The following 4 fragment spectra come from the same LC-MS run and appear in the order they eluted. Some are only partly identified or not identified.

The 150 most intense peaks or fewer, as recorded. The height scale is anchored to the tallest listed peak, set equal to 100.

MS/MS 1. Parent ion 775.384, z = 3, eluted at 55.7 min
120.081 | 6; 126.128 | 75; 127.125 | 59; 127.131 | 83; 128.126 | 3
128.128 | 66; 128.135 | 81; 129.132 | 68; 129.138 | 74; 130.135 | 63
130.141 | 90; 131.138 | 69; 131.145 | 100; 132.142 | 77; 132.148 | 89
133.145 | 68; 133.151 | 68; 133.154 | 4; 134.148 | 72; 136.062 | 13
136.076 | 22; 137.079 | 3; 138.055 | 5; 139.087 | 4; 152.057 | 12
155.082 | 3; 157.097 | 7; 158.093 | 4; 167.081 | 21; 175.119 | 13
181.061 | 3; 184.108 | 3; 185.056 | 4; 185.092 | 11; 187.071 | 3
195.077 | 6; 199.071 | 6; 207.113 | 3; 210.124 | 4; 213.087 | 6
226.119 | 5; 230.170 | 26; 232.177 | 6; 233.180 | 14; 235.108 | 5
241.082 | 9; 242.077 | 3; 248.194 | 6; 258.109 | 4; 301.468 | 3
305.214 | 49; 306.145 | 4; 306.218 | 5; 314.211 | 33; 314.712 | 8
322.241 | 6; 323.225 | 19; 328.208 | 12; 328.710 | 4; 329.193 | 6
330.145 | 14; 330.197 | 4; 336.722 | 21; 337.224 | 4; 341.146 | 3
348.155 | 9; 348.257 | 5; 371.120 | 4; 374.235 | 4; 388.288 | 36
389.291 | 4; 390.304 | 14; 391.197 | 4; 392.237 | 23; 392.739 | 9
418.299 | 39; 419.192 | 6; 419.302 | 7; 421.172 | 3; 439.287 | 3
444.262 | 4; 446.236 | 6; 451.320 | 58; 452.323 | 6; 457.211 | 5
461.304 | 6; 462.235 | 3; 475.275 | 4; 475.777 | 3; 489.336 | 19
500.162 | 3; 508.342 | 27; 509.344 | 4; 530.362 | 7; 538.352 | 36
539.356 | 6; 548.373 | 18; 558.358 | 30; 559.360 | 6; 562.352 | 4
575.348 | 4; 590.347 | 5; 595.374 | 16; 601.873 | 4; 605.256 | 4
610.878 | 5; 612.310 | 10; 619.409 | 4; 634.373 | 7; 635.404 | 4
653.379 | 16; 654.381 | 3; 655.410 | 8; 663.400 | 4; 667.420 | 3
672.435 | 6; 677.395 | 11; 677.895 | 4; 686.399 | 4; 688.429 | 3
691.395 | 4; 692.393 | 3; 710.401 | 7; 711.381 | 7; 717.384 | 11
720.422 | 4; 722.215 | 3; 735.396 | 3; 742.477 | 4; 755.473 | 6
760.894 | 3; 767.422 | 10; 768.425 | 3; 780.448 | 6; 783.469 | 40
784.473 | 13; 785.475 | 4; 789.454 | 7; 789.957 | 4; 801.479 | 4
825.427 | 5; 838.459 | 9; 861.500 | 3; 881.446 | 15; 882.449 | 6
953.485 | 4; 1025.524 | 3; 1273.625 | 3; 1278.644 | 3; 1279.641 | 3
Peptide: [+304.2071]-LAS[+79.9663]PQPSYAADANDSK[+304.2071] selected as M+1
Chance of being right: 0.90
Alternatives: none
Modified residues: a TMTpro tag on the N-terminus, phosphorylation on S3 and a TMTpro tag on K16 | Monoisotopic mass: 2322.1390 Da
Peak labels:
* 126.128 = reporter ion
* 127.125 = reporter ion
* 127.131 = reporter ion
* 128.126 = reporter ion
* 128.128 = reporter ion
* 128.135 = reporter ion
* 129.132 = reporter ion
* 129.138 = reporter ion
* 130.135 = reporter ion
* 130.141 = reporter ion
* 131.138 = reporter ion
* 131.145 = reporter ion
* 132.142 = reporter ion
* 132.148 = reporter ion
* 133.145 = reporter ion
* 133.151 = reporter ion
* 133.154 = reporter ion
* 134.148 = reporter ion
* 136.076 = imm. Y
* 137.079 = imm. Y 13C
* 258.109 = internal AAD
* 305.214 = cleaved tag
* 306.145 = internal YAA
* 306.218 = cleaved tag 13C
* 330.145 = internal PSY-H2O
* 348.155 = internal PSY
* 390.304 = a1
* 418.299 = b1
* 419.192 = internal PSYA
* 419.302 = b1 13C
* 421.172 = internal YAAD
* 451.320 = y1
* 452.323 = y1 13C
* 489.336 = b2
* 538.352 = y2
* 539.356 = y2 13C
* 558.358 = b3-H3PO4
* 559.360 = b3-H3PO4 13C
* 605.256 = internal PSYAAD
* 653.379 = y3
* 654.381 = y3 13C
* 655.410 = b4-H3PO4
* 767.422 = y4
* 768.425 = y4 13C
* 783.469 = b5-H3PO4
* 784.473 = b5-H3PO4 13C
* 785.475 = b5-H3PO4 13C2
* 838.459 = y5
* 881.446 = b5
* 882.449 = b5 13C
* 953.485 = y6

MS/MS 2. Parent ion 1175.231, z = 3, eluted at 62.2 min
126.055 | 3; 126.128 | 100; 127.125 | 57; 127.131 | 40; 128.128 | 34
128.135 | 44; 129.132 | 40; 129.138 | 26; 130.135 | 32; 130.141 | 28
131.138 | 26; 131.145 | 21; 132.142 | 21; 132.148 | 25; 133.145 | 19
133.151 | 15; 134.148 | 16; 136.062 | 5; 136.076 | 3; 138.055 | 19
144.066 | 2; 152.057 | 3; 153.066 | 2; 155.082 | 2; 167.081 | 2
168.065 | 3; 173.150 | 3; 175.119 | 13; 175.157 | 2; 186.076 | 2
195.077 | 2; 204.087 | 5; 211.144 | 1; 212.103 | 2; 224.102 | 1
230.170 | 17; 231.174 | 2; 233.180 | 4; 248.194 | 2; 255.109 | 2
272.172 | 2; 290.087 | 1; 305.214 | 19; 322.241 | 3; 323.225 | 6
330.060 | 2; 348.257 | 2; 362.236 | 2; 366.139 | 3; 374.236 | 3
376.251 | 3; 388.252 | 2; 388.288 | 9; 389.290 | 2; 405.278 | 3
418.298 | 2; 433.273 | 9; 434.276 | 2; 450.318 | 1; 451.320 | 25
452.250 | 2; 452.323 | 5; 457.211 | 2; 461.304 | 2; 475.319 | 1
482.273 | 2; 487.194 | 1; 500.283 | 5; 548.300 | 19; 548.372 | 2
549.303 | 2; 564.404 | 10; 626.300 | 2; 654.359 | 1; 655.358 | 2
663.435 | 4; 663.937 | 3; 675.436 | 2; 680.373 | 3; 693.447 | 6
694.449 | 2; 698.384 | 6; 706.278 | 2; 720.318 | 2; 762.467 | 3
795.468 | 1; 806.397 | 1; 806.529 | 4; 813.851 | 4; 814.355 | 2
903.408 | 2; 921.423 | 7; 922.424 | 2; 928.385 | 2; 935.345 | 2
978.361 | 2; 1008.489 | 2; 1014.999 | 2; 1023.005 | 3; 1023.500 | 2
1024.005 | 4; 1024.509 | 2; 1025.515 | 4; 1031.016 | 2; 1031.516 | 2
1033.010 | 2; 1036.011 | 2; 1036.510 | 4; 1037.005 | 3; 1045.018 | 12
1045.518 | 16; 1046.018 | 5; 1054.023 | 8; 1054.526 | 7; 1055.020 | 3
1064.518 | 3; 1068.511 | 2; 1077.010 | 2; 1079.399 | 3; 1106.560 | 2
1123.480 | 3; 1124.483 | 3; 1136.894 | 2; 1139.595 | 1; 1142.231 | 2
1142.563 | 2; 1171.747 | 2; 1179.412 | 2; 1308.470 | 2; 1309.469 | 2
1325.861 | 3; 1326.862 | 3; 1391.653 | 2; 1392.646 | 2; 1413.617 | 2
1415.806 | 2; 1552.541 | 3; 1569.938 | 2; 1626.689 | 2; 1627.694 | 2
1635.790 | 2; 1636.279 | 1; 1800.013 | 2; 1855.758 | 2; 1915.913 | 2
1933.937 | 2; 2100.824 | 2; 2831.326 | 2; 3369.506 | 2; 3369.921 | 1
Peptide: [+304.2071]-QN[+0.9840]GSNDS[+79.9663]DRYSDNDEDSK[+304.2071]IELK[+304.2071] selected as M+1
Chance of being right: 0.90
Alternatives: none
Modified residues: a TMTpro tag on the N-terminus, deamidation on N2, phosphorylation on S7, a TMTpro tag on K18 and a TMTpro tag on K22 | Monoisotopic mass: 3521.6617 Da
Peak labels:
* 126.128 = reporter ion
* 127.125 = reporter ion
* 127.131 = reporter ion
* 128.128 = reporter ion
* 128.135 = reporter ion
* 129.132 = reporter ion
* 129.138 = reporter ion
* 130.135 = reporter ion
* 130.141 = reporter ion
* 131.138 = reporter ion
* 131.145 = reporter ion
* 132.142 = reporter ion
* 132.148 = reporter ion
* 133.145 = reporter ion
* 133.151 = reporter ion
* 134.148 = reporter ion
* 136.076 = imm. Y
* 305.214 = cleaved tag
* 405.278 = a1
* 433.273 = b1
* 434.276 = b1 13C
* 451.320 = y1
* 452.323 = y1 13C
* 548.300 = b2
* 549.303 = b2 13C
* 564.404 = y2
* 663.435 = y6++
* 663.937 = y6++ 13C
* 675.436 = y3-H2O
* 693.447 = y3
* 694.449 = y3 13C
* 762.467 = internal SK[+304.2071]IE
* 806.397 = b5
* 806.529 = y4
* 813.851 = b12-H3PO4++
* 814.355 = b12-H3PO4++ 13C
* 903.408 = b6-H2O
* 921.423 = b6
* 922.424 = b6 13C
* 928.385 = b14-H3PO4++
* 1142.231 = precursor-H3PO4+++
* 1142.563 = precursor-H3PO4+++ 13C
* 1325.861 = y6
* 1326.862 = y6 13C
* 1569.938 = y8
* 1626.689 = b12-H3PO4
* 1627.694 = b12-H3PO4 13C
* 1855.758 = b14-H3PO4
* 2831.326 = y18

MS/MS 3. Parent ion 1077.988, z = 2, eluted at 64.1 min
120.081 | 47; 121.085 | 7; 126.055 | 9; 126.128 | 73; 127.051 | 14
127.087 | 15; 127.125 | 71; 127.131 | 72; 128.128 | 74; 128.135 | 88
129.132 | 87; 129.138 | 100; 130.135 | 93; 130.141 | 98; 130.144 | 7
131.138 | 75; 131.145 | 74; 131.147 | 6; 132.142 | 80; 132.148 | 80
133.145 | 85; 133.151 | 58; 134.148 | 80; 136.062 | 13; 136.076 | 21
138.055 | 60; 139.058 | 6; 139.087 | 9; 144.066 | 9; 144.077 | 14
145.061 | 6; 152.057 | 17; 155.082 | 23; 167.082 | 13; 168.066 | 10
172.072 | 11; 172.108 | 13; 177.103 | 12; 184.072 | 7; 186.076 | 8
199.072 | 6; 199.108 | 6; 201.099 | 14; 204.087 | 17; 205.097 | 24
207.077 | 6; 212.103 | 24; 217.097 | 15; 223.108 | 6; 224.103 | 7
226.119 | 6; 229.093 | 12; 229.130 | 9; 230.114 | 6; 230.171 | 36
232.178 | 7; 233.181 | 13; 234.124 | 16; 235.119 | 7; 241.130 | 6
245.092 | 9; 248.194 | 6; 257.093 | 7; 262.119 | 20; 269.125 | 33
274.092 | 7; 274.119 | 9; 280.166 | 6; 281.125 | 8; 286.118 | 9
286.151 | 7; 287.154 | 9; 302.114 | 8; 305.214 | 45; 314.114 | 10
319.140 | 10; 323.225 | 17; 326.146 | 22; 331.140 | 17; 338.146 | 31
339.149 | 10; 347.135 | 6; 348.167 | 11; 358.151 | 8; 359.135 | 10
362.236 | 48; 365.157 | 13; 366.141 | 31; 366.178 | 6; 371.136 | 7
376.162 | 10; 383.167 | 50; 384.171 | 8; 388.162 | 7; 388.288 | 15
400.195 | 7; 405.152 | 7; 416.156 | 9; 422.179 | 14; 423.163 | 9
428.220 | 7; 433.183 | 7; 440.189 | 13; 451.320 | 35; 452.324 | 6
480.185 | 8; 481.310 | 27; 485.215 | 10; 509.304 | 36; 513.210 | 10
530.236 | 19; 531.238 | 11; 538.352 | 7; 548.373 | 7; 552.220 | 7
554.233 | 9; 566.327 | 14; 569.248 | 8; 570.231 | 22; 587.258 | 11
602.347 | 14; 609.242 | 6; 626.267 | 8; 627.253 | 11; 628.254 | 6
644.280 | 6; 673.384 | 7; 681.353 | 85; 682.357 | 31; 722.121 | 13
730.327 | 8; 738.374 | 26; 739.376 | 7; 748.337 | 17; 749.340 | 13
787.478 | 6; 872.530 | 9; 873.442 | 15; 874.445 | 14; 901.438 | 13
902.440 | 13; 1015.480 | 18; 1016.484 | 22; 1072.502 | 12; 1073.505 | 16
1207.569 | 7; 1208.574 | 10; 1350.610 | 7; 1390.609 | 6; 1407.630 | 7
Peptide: [+304.2071]-GFGDGYNGYGGGPGGGNFGGS
Chance of being right: 0.45
Alternatives: none
Peak labels:
* 120.081 = imm. F
* 121.085 = imm. F 13C
* 126.128 = reporter ion
* 127.125 = reporter ion
* 127.131 = reporter ion
* 128.128 = reporter ion
* 128.135 = reporter ion
* 129.132 = reporter ion
* 129.138 = reporter ion
* 130.135 = reporter ion
* 130.141 = reporter ion
* 130.144 = reporter ion
* 131.138 = reporter ion
* 131.145 = reporter ion
* 131.147 = reporter ion
* 132.142 = reporter ion
* 132.148 = reporter ion
* 133.145 = reporter ion
* 133.151 = reporter ion
* 134.148 = reporter ion
* 136.076 = imm. Y
* 145.061 = y2-H2O
* 172.072 = internal GGG
* 212.103 = internal GGP
* 229.093 = internal GGN
* 262.119 = internal FGG
* 269.125 = internal GGGP
* 305.214 = cleaved tag
* 319.140 = internal GNF
* 362.236 = b1
* 376.162 = internal GGNF
* 383.167 = internal PGGGN
* 384.171 = internal PGGGN 13C
* 481.310 = a2
* 509.304 = b2
* 530.236 = internal PGGGNF
* 531.238 = internal PGGGNF 13C
* 566.327 = b3
* 681.353 = b4
* 682.357 = b4 13C
* 738.374 = b5
* 739.376 = b5 13C
* 873.442 = a6
* 874.445 = a6 13C
* 901.438 = b6
* 902.440 = b6 13C
* 1015.480 = b7
* 1016.484 = b7 13C
* 1072.502 = b8
* 1073.505 = b8 13C

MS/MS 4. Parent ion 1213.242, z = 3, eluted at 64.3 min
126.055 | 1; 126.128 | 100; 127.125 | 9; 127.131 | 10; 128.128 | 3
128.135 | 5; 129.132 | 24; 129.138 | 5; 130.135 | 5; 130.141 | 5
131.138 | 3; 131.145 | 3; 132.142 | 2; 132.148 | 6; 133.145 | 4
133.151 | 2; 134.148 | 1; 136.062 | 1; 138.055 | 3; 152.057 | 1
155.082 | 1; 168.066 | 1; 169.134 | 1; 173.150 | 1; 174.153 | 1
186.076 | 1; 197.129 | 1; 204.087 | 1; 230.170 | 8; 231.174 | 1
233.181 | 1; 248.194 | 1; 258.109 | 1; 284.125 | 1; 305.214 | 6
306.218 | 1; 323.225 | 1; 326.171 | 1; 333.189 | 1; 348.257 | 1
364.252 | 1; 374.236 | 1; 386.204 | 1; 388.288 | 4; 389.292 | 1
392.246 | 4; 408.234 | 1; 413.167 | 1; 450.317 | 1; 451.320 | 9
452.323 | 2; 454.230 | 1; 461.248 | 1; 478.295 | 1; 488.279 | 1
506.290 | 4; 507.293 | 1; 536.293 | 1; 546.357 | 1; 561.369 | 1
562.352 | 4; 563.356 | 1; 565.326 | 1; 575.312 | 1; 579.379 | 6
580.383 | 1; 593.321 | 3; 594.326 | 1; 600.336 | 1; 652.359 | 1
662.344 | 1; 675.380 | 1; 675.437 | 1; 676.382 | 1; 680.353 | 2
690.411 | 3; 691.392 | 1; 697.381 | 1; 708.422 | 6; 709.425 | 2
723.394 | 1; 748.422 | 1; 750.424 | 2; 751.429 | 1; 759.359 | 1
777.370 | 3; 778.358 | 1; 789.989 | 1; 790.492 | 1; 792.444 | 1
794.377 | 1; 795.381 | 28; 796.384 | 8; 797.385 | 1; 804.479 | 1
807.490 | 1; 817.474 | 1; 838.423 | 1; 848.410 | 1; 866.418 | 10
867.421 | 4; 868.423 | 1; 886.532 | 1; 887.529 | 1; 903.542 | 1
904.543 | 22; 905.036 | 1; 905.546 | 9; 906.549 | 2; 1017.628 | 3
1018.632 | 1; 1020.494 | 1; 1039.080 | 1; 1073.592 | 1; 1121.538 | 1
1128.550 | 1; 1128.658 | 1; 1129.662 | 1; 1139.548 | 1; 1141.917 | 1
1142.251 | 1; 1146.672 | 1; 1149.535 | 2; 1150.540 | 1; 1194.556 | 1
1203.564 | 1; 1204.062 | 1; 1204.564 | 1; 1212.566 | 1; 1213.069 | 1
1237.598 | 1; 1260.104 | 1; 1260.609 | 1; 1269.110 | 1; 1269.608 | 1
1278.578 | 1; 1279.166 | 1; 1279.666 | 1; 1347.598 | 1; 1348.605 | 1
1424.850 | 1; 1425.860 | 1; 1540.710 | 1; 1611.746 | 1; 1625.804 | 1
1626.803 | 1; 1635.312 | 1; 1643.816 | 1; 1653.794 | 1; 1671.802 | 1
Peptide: [+304.2071]-SNSSDAPGEES[+79.9663]S[+79.9663]SETEK[+304.2071]EIPVEQK[+304.2071] selected as M+1
Chance of being right: 0.30
Alternatives: [+304.2071]-SNSSDAPGEES[+79.9663]SS[+79.9663]ETEK[+304.2071]EIPVEQK[+304.2071] selected as M+1 0.25; [+304.2071]-SNSSDAPGEES[+79.9663]SSET[+79.9663]EK[+304.2071]EIPVEQK[+304.2071] selected as M+1 0.15; [+304.2071]-SNSSDAPGEESS[+79.9663]S[+79.9663]ETEK[+304.2071]EIPVEQK[+304.2071] selected as M+1 0.15
Positional isomers that this scan does not fully resolve.
Peak labels (best match):
* 126.128 = reporter ion
* 127.125 = reporter ion
* 127.131 = reporter ion
* 128.128 = reporter ion
* 128.135 = reporter ion
* 129.132 = reporter ion
* 129.138 = reporter ion
* 130.135 = reporter ion
* 130.141 = reporter ion
* 131.138 = reporter ion
* 131.145 = reporter ion
* 132.142 = reporter ion
* 132.148 = reporter ion
* 133.145 = reporter ion
* 133.151 = reporter ion
* 134.148 = reporter ion
* 155.082 = internal PG
* 169.134 = internal PV-CO
* 197.129 = internal PV
* 258.109 = internal EQ
* 284.125 = internal DAP
* 305.214 = cleaved tag
* 306.218 = cleaved tag 13C
* 326.171 = internal PVE
* 364.252 = a1
* 392.246 = b1
* 413.167 = internal PGEE
* 451.320 = y1
* 452.323 = y1 13C
* 454.230 = internal PVEQ
* 478.295 = a2
* 488.279 = b2-H2O
* 506.290 = b2
* 507.293 = b2 13C
* 561.369 = y2-H2O
* 562.352 = y2-NH3
* 563.356 = y2-NH3 13C
* 565.326 = a3
* 575.312 = b3-H2O
* 579.379 = y2
* 580.383 = y2 13C
* 593.321 = b3
* 594.326 = b3 13C
* 652.359 = a4
* 662.344 = b4-H2O
* 675.437 = internal K[+304.2071]EI
* 680.353 = b4
* 690.411 = y3-H2O
* 691.392 = y3-NH3
* 708.422 = y3
* 709.425 = y3 13C
* 777.370 = b5-H2O
* 778.358 = b5-NH3
* 789.989 = y8++
* 790.492 = y8++ 13C
* 792.444 = internal ETEK[+304.2071]
* 795.381 = b5
* 796.384 = b5 13C
* 797.385 = b5 13C2
* 804.479 = internal EK[+304.2071]EI
* 807.490 = y4
* 838.423 = a6
* 848.410 = b6-H2O
* 866.418 = b6
* 867.421 = b6 13C
* 868.423 = b6 13C2
* 886.532 = y5-H2O
* 887.529 = y5-H2O 13C
* 904.543 = y5
* 905.546 = y5 13C
* 906.549 = y5 13C2
* 1017.628 = y6
* 1018.632 = y6 13C
* 1020.494 = b8
* 1121.538 = a9
* 1128.658 = y7-H2O
* 1129.662 = y7-H2O 13C
* 1146.672 = y7
* 1149.535 = b9
* 1150.540 = b9 13C
* 1278.578 = b10
* 1347.598 = b11-H3PO4
* 1348.605 = b11-H3PO4 13C

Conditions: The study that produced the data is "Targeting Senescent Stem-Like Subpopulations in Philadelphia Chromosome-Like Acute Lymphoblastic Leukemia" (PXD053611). In terms of species, the sample is from Mus musculus. Experimental condition: run type: fraction series; material: leukemia cells from xenograft; health: CRLF2-rearranged Ph-like B-cell acute lymphoblastic leukemia; treatment: ruxolitinib in vivo; extract: TiO2 phosphopeptide enrichment; mixed channels: ruxolitinib 0, 3, 7, 28, 56 days in two xenograft models; fraction: 14. Enzyme: trypsin. The measurements used Q Exactive HF as the mass spectrometer and HCD for fragmentation.